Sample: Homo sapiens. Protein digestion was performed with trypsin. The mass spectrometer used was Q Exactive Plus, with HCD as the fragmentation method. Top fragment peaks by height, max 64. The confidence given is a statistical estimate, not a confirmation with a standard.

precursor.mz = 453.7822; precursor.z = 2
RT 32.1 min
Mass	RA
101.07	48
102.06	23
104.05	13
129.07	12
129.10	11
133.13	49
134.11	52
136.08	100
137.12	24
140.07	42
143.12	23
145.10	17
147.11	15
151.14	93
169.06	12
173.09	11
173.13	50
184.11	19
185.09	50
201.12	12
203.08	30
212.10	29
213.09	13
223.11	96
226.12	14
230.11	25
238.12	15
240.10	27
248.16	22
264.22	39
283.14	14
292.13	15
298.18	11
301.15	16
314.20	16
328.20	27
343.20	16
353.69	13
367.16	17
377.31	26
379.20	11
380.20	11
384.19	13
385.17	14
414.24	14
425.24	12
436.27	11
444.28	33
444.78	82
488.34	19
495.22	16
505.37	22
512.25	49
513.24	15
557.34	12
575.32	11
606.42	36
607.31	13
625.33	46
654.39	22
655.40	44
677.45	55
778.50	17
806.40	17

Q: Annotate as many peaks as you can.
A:
151.14,y1+
264.22,y2+
377.31,y3+
505.37,y4+
677.45,y6+
778.50,y7+
230.11,b2+
301.15,b3+
133.13,y1-H2O+
134.11,y1-NH3+
488.34,y4-NH3+
212.10,b2-H2O+
213.09,b2-NH3+
283.14,b3-H2O+
384.19,b4-H2O+
385.17,b4-NH3+
512.25,b5-H2O+
625.33,b6-H2O+
101.07,a1+
444.78,precursor-H2O++
145.10,internal TA-CO
173.09,internal TA
343.20,internal TQL
414.24,internal ATQL

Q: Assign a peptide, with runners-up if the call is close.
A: QTATQLLK[Label:2H(4)]
Confidence: 99%
Also possible: none